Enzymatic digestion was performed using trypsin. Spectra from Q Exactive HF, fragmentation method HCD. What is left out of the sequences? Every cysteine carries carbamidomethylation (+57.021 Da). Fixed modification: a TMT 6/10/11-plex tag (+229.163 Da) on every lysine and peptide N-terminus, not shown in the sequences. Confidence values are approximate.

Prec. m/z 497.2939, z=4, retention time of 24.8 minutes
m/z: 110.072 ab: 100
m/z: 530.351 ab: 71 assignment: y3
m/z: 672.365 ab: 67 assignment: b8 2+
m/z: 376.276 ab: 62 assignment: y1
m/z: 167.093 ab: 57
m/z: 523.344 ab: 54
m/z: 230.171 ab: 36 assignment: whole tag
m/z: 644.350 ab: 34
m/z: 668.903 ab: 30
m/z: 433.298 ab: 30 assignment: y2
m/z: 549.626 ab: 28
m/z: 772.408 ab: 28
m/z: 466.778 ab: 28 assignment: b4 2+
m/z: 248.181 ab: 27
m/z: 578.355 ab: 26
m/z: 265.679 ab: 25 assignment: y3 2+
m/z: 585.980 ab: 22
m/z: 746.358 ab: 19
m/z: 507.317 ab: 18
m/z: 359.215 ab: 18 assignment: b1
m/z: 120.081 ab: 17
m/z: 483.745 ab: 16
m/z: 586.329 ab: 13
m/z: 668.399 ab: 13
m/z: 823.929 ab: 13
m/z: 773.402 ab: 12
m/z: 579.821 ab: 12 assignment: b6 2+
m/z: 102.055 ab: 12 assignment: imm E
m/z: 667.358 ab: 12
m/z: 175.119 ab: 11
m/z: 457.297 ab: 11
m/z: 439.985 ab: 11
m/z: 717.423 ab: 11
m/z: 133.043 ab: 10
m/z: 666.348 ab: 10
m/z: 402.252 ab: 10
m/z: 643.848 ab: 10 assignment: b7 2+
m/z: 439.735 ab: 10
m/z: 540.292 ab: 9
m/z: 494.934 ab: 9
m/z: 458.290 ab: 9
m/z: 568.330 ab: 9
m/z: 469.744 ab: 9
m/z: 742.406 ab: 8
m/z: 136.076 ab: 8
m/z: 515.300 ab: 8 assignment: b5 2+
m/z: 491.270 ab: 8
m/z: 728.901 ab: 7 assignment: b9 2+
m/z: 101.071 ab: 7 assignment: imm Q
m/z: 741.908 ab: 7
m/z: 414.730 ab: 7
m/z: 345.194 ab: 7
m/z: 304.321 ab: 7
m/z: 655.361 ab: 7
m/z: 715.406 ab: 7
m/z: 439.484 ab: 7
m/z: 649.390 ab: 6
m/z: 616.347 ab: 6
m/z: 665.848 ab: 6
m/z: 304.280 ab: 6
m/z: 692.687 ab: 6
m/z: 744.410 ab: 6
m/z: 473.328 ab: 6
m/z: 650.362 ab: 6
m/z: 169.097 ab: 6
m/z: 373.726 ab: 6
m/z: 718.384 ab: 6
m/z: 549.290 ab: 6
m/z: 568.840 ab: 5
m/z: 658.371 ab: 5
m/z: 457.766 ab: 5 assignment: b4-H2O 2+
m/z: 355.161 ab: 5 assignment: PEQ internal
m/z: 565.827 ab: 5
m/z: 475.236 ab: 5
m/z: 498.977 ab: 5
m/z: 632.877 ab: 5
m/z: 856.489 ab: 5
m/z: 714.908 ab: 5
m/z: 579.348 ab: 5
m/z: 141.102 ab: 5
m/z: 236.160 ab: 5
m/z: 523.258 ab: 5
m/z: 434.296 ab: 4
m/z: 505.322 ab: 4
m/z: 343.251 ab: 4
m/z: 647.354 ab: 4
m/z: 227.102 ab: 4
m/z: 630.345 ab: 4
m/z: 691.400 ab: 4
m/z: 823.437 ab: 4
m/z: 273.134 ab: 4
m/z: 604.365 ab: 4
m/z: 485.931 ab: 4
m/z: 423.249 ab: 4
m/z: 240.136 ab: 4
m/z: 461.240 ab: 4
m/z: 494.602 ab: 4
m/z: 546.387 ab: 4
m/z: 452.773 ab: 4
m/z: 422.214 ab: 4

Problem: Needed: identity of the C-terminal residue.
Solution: Lysine, written K.

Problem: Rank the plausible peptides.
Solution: EESKPEQGLPGK
Probability: 99%

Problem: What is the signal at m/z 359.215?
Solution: The ion b1 gives the peak at m/z 359.215; it corresponds to the first residue (E), charge 1+.

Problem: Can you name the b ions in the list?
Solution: b1, b4, b5, b6, b7, b8 and b9.

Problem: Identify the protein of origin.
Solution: phosphatidate phosphatase (Lpin1, A6HAS6), residues 649 to 660.

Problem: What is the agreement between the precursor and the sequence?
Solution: That is an error of +3.2 ppm, since the calculated m/z is 497.2923.